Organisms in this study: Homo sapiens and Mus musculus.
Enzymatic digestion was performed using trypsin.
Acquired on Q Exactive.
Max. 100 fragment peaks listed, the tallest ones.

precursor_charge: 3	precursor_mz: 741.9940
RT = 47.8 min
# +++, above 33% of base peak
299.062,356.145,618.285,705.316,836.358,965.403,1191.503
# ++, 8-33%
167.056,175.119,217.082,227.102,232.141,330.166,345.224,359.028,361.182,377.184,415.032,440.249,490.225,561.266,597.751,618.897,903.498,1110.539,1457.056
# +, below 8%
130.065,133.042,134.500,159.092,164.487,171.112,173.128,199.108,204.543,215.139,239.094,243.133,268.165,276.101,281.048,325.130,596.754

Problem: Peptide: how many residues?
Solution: Number of residues: 22.

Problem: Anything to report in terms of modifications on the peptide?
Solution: No, nothing to report.

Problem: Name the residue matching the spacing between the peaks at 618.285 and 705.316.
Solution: Observed 87.031, residue mass 87.032, matched to serine (S).

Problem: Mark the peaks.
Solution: [(618.285, "y6"), (1191.503, "y11"), (705.316, "y7"), (356.145, "int PEE"), (965.403, "y9"), (836.358, "y8"), (227.102, "int PE"), (232.141, "y2"), (330.166, "b3"), (361.182, "y3"), (217.082, "b2"), (490.225, "y4"), (175.119, "y1"), (561.266, "y5"), (276.101, "int MSG"), (199.108, "int PE-CO")]

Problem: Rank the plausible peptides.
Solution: TDLANGSLSSSPEEMSGAEEGR
Probability correct: 0.99

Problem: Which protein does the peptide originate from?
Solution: DDB1- and CUL4-associated factor 8 (DCAF8, Q5TAQ9, Homo sapiens), residues 12 to 33 (not unique: other genes encoding it, 1).

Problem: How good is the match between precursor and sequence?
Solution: The calculated value is m/z 741.9939, and the resulting error is +0.2 ppm.